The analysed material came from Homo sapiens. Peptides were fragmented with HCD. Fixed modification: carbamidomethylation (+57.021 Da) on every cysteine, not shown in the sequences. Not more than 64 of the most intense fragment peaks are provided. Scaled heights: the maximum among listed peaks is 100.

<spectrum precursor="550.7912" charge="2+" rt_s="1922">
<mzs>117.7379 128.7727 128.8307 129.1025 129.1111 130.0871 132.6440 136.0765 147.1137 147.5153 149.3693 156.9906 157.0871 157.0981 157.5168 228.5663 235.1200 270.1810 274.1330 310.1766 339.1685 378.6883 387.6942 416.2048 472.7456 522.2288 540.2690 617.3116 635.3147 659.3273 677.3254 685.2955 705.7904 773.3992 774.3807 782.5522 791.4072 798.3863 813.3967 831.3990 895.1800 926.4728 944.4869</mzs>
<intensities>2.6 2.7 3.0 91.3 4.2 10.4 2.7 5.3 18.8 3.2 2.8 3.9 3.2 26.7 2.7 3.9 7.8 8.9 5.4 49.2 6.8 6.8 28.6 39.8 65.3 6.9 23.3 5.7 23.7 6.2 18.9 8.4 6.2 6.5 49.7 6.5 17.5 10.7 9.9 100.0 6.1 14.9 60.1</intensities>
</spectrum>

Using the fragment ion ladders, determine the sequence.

The precursor ion (m/z 550.7912, charge 2+) has a neutral mass of 1099.568 Da.

y series | from C-terminus | start H2O + H+ (19.018):
y1 147.1137: +128.0959 = K
y2 310.1766: +163.0629 = Y
y4 540.2690: +230.0924 = possibly E + T, or M + V
y5 677.3254: +137.0564 = H
y6 774.3807: +97.0553 = P
y7 831.3990: +57.0183 = G
y8 944.4869: +113.0879 = L/I
From the final y ion to the full peptide (MH+): 156.09 = possibly R, or G + V

b series, reading in from the N-terminus, initial value a proton (1.007):
b(n) 157.0981: +156.0908 = possibly R, or G + V
b(n) 270.1810: +113.0829 = L/I
b(n) 791.4072: +521.2262 = residues not identified by this step
From the last b ion to the whole peptide (MH+ - H2O): 291.16 = possibly K + Y

From these steps alone: (156.0908 Da)LGPH(230.0924 Da)YK. Mass does not tell L from I, so L stands for either.

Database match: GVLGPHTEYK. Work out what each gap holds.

- GV: calculated 156.090, observed 156.0908
- TE: calculated 230.090, observed 230.0924
The whole peptide comes to 1099.566 Da, against 1099.568 measured.

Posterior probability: 99%
Matched peaks: 831.3990 (y7), 129.1025 (a2), 472.7456 (y8(2+)), 944.4869 (y8), 774.3807 (y6), 310.1766 (y2), 416.2048 (y7(2+)), 387.6942 (y6(2+)), 157.0981 (b2), 540.2690 (y4), 677.3254 (y5), 147.1137 (y1), 791.4072 (b8), 926.4728 (y8-H2O), 130.0871 (y1-NH3), 813.3967 (y7-H2O), 270.1810 (b3), 235.1200 (internal-PH), 378.6883 (y6-H2O(2+)), 339.1685 (y5(2+)), 773.3992 (b8-H2O), 136.0765 (Imm-Y)